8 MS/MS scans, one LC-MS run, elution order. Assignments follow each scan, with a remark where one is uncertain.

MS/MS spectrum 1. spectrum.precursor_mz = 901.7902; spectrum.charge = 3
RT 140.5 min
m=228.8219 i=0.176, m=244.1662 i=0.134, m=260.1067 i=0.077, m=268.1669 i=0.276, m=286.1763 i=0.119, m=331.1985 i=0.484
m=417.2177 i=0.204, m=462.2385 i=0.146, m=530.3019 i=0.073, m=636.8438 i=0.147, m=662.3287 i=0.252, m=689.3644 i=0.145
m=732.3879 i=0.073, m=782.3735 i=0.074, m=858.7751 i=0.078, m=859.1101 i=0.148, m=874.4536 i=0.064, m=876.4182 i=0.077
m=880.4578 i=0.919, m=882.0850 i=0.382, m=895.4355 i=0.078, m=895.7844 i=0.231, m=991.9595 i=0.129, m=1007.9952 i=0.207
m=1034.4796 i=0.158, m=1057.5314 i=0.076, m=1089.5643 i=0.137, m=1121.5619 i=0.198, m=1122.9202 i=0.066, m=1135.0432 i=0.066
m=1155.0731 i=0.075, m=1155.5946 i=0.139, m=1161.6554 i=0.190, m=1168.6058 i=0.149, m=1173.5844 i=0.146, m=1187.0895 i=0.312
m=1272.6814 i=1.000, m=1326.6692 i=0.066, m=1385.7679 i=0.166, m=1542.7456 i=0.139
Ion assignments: 331.1985 = y3 +PSK, 462.2385 = y4 +M, 689.3644 = y6 +VQ, 858.7751 = y22(3+), 1007.9952 = b17(2+), 1057.5314 = b18(2+) +V, 1121.5619 = b19(2+) +Q, 1187.0895 = b20(2+) +M, 880.4578 = precursor-CH4SO(3+), 895.7844 = precursor-H2O(3+), 859.1101 = y22(3+) iso1
Candidate peptides:
1) ELRVLEDNSALDRM(+15.99)LQDVQMPSK, about even

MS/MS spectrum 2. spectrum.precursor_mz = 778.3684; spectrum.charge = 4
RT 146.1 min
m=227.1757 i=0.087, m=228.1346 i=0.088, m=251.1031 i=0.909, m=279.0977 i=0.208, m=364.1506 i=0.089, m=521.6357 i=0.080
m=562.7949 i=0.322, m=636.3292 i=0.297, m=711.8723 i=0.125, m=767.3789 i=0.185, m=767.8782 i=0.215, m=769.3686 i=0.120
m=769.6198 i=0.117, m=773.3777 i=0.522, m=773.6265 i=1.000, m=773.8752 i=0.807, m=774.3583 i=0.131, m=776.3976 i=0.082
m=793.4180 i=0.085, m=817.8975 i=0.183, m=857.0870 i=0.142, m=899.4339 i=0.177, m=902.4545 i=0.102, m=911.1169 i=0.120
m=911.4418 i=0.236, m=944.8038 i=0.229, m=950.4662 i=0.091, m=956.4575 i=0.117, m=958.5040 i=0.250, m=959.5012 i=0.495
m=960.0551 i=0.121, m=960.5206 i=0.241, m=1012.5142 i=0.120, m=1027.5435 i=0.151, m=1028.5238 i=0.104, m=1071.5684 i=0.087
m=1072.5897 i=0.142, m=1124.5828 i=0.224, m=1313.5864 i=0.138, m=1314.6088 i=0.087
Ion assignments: 793.4180 = y6, 1027.5435 = y8 +PH, 1124.5828 = y9 +P, 562.7949 = y9(2+), 636.3292 = y10(2+) +F, 767.3789 = y12(2+) +FD, 817.8975 = y13(2+) +T, 911.1169 = y22(3+), 944.8038 = y23(3+) +T, 279.0977 = b2 +DY, 899.4339 = b7, 1012.5142 = b8 +L, 1313.5864 = b11 +GDE, 776.3976 = y6-NH3, 251.1031 = a2, 773.8752 = precursor-H2O(4+), 227.1757 = internal-LL, 364.1506 = internal-TFD, 767.8782 = y12(2+) iso1
Candidate peptides:
1) DYTYSRLLGDEYTFDFPPHHHMIQK, highly likely
Error: +1.7 ppm; Matched intensity: 51%; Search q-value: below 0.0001; Protein's organism: Mus musculus

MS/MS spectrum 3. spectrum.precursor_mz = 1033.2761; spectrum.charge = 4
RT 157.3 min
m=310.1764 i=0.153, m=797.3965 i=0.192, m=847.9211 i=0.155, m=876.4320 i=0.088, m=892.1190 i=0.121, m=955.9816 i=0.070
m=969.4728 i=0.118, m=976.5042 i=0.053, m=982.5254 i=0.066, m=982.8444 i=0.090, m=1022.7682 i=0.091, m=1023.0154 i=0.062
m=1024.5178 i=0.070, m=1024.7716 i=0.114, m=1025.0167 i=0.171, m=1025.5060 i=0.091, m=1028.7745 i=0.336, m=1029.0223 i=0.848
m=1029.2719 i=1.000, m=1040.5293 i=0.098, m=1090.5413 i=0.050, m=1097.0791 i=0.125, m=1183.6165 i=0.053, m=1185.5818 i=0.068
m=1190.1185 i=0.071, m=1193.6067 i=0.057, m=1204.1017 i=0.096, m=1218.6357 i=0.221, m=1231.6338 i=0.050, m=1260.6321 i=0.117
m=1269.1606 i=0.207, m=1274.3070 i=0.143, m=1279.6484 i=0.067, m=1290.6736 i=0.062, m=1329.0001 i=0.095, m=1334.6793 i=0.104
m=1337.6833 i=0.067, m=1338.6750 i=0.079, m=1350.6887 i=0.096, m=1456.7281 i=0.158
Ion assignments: 310.1764 = y2 +YK, 1279.6484 = y10, 1350.6887 = y11 +A, 976.5042 = y17(2+), 1040.5293 = y18(2+) +Q, 1097.0791 = y19(2+) +I, 1190.1185 = y20(2+) +W, 1218.6357 = y21(2+) +G, 1269.1606 = y22(2+) +T, 1337.6833 = y23(2+) +H, 892.1190 = y23(3+), 1334.6793 = y35(3+), 1185.5818 = b10, 1456.7281 = b13 +TGL, 797.3965 = b14(2+) +H, 847.9211 = b15(2+) +T, 876.4320 = b16(2+) +G, 969.4728 = b17(2+) +W, 1204.1017 = b22(2+), 1260.6321 = b23(2+) +L, 1274.3070 = b34(3+), 1028.7745 = precursor-H2O(4+), 1029.0223 = precursor-NH3(4+), 1029.2719 = precursor-NH3(4+) iso1
Candidate peptides:
1) QVVSRDLEEETGLHTGWIQNGGLFIASNQQRLNEYK, highly likely
Error: +3.3 ppm; Matched intensity: 79%; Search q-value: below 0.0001; Protein's organism: Mus musculus

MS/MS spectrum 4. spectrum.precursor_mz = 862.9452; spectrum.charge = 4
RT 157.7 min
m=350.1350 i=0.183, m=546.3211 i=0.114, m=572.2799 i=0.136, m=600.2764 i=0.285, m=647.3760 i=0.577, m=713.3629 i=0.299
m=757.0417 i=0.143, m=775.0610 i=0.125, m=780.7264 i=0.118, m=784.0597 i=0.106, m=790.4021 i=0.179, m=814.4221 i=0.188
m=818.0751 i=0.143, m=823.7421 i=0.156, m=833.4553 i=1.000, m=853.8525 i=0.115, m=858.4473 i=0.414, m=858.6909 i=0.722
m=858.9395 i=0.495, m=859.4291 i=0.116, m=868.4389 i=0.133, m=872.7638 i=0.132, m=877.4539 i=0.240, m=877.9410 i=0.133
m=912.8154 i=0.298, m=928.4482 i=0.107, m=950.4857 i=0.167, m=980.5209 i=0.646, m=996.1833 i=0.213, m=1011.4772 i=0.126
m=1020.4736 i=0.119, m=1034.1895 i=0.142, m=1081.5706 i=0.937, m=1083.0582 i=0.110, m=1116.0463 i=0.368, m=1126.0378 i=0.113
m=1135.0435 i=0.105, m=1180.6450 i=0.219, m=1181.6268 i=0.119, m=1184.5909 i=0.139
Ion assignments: 546.3211 = y5, 647.3760 = y6 +T, 833.4553 = y7 +W, 980.5209 = y8 +F, 1081.5706 = y9 +T, 1180.6450 = y10 +V, 912.8154 = y24(3+), 950.4857 = y25(3+) +I, 996.1833 = y26(3+) +H, 350.1350 = b3 +EGY, 600.2764 = b5 +LH, 713.3629 = b6 +I, 928.4482 = b9 +GGT, 877.4539 = b16(2+), 1135.0435 = b20(2+), 757.0417 = b20(3+), 1184.5909 = b21(2+) +V, 823.7421 = b22(3+) +T, 872.7638 = b23(3+) +F, 1011.4772 = b10-H2O, 868.4389 = b16-H2O(2+), 1126.0378 = b20-H2O(2+), 572.2799 = a5, 858.4473 = precursor-H2O(4+), 858.6909 = precursor-NH3(4+), 858.9395 = precursor-NH3(4+) iso1
Candidate peptides:
1) EGYLHIGGTTQQAQRLKEEEVTFWTQSLAK, highly likely
Error: +2.7 ppm; Matched intensity: 80%; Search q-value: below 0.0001; Protein's organism: Mus musculus

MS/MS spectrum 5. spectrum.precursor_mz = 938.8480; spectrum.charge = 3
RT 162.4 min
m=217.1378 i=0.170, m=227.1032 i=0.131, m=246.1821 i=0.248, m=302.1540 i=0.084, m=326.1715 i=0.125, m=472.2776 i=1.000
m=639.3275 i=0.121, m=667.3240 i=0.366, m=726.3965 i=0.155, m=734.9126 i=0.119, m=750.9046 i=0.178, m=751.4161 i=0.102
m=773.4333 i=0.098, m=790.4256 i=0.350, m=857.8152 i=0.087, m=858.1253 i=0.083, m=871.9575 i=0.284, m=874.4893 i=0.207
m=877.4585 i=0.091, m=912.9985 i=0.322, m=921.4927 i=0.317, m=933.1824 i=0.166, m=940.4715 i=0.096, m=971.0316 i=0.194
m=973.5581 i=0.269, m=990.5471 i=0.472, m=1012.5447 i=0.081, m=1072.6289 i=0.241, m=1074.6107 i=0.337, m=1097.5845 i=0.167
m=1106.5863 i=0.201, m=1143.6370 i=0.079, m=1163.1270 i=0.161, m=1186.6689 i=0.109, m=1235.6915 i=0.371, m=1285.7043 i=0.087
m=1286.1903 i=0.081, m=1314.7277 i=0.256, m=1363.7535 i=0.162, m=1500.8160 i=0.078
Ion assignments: 246.1821 = y2 +VK, 472.2776 = y4 +PE, 874.4893 = y8, 973.5581 = y9 +V, 1072.6289 = y10 +V, 1235.6915 = y11 +Y, 1363.7535 = y12 +Q, 1500.8160 = y13 +H, 750.9046 = y13(2+), 912.9985 = y16(2+) +PVQ, 1074.6107 = y19(2+) +PLI, 1285.7043 = y23(2+), 302.1540 = b3 +MIG, 667.3240 = b6 +LDH, 877.4585 = b8 +PL, 990.5471 = b9 +I, 1186.6689 = b11 +PV, 1314.7277 = b12 +Q, 726.3965 = b13(2+) +H, 790.4256 = b14(2+) +Q, 871.9575 = b15(2+) +Y, 921.4927 = b16(2+) +V, 971.0316 = b17(2+) +V, 1012.5447 = b18-H2O(2+), 1106.5863 = b20-H2O(2+), 1163.1270 = b21-H2O(2+), 217.1378 = a2, 639.3275 = a6, 227.1032 = internal-PE, 326.1715 = internal-PEV
Candidate peptides:
1) MIGLDHPLIPVQHQYVVTSTIPEVK, almost certain
Error: +2.6 ppm; Matched intensity: 87%; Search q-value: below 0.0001; Protein's organism: Mus musculus

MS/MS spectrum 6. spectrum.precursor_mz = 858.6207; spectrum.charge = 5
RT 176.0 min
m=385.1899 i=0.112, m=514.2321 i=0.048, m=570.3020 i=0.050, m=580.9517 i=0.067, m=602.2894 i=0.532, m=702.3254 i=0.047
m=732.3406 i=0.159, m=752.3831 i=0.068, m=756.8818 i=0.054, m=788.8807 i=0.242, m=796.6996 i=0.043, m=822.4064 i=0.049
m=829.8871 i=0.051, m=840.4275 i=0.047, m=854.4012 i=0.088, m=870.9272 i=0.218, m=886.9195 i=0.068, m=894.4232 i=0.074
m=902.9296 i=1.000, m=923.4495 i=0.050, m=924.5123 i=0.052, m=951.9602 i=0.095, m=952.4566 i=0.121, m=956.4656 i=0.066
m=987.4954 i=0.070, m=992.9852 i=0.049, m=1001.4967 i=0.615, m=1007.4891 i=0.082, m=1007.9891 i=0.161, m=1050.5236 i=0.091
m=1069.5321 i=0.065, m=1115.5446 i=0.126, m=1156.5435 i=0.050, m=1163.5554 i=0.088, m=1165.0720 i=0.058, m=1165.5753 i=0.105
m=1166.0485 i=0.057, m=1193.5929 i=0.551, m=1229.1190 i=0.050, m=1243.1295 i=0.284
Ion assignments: 702.3254 = y6, 1163.5554 = y10, 732.3406 = y13(2+) +GDQ, 788.8807 = y14(2+) +L, 854.4012 = y15(2+) +M, 902.9296 = y16(2+) +P, 602.2894 = y16(3+), 952.4566 = y17(2+) +V, 570.3020 = b5, 956.4656 = b10, 1069.5321 = b11 +I, 923.4495 = b17(2+), 951.9602 = b18(2+) +G, 1001.4967 = b19(2+) +V, 1115.5446 = b21(2+) +PM, 1165.0720 = b22(2+) +V, 1193.5929 = b23(2+) +G, 1243.1295 = b24(2+) +V, 756.8818 = y14-CH4SO(2+), 822.4064 = y15-CH4SO(2+), 870.9272 = y16-CH4SO(2+), 894.4232 = y16-NH3(2+), 992.9852 = b19-NH3(2+), 385.1899 = internal-GVPM, 514.2321 = internal-PMLGD, 1165.5753 = b22(2+) iso1
Candidate peptides:
1) AFITHGGTNGIYEAIYHGVPMVGVPMLGDQPHNIAHM(+15.99)EAK, highly likely
Error: +0.3 ppm; Matched intensity: 84%; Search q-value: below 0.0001; Protein's organism: Mus musculus

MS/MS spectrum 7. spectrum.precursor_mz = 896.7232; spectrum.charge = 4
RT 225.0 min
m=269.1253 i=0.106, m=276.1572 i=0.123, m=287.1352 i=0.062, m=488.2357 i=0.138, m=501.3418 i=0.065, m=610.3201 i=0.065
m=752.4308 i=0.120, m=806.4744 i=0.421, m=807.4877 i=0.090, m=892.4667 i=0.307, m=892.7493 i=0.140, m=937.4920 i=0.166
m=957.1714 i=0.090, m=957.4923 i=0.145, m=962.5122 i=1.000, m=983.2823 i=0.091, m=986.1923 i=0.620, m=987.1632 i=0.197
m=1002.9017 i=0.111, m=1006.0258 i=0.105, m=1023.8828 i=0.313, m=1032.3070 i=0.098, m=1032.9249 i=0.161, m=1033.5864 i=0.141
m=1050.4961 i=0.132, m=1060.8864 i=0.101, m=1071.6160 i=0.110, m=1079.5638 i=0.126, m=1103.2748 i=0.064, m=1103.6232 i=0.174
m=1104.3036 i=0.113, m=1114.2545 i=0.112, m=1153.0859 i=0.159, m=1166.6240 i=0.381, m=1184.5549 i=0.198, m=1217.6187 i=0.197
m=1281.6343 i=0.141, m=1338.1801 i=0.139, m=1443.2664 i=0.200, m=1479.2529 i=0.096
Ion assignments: 501.3418 = y4, 937.4920 = y16(2+), 1006.0258 = y17(2+) +H, 1079.5638 = y18(2+) +F, 1153.0859 = y19(2+) +F, 1217.6187 = y20(2+) +E, 1281.6343 = y21(2+) +Q, 1338.1801 = y22(2+) +I, 892.4667 = y22(3+), 1443.2664 = y24(2+) +PI, 962.5122 = y24(3+), 986.1923 = y25(3+) +A, 1023.8828 = y26(3+) +L, 610.3201 = b6-H2O, 269.1253 = internal-GTQ-H2O, 287.1352 = internal-GTQ
Candidate peptides:
1) DLGTQLAPIIQEFFHSEQYRTGKPNPDQLLK, highly likely
Error: +4.6 ppm; Matched intensity: 52%; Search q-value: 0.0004; Protein's organism: Mus musculus

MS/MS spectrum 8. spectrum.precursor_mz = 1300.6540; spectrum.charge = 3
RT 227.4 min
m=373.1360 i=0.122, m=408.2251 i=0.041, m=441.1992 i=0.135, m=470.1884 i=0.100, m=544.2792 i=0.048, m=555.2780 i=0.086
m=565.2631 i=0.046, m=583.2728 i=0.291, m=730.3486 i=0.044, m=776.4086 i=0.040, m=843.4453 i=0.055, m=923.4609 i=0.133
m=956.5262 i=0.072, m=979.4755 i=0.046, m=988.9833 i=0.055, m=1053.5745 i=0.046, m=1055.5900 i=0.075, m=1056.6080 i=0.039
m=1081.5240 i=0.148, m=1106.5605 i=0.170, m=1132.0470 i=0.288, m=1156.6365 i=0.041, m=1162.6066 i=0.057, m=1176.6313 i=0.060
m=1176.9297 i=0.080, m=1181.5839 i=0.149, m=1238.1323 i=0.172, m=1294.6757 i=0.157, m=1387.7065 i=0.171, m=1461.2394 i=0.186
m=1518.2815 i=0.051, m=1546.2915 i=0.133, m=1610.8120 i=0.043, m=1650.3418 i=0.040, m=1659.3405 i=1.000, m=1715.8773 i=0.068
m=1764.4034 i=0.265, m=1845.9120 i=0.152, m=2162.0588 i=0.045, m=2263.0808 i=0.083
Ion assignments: 776.4086 = y6, 1162.6066 = y9 +SWL, 1845.9120 = y15, 923.4609 = y15(2+), 988.9833 = y16(2+) +M, 1081.5240 = y18(2+) +GQ, 2263.0808 = y19 +T, 1132.0470 = y19(2+), 1181.5839 = y20(2+) +V, 1238.1323 = y21(2+) +L, 1294.6757 = y22(2+) +L, 1387.7065 = y23(2+) +W, 1461.2394 = y24(2+) +F, 1546.2915 = y26(2+) +GL, 1610.8120 = y27(2+) +E, 1659.3405 = y28(2+) +P, 1715.8773 = y29(2+) +L, 1764.4034 = y30(2+) +P, 373.1360 = b4, 470.1884 = b5 +P, 583.2728 = b6 +L, 979.4755 = b10, 1650.3418 = y28-H2O(2+), 565.2631 = b6-H2O, 555.2780 = a6, 544.2792 = internal-PEGLF
Candidate peptides:
1) GGEEPLPEGLFWLLVTGQMPTEEQVSWLSREWAK, highly likely
Error: +4.1 ppm; Matched intensity: 81%; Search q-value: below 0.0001; Protein's organism: Mus musculus

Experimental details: Material from Mus musculus was analysed. Sample details: material: primary hepatocytes; genotype: liver-specific Cluh knockout. For digestion, trypsin was used. The mass spectrometer used was Q Exactive, with HCD as the fragmentation method.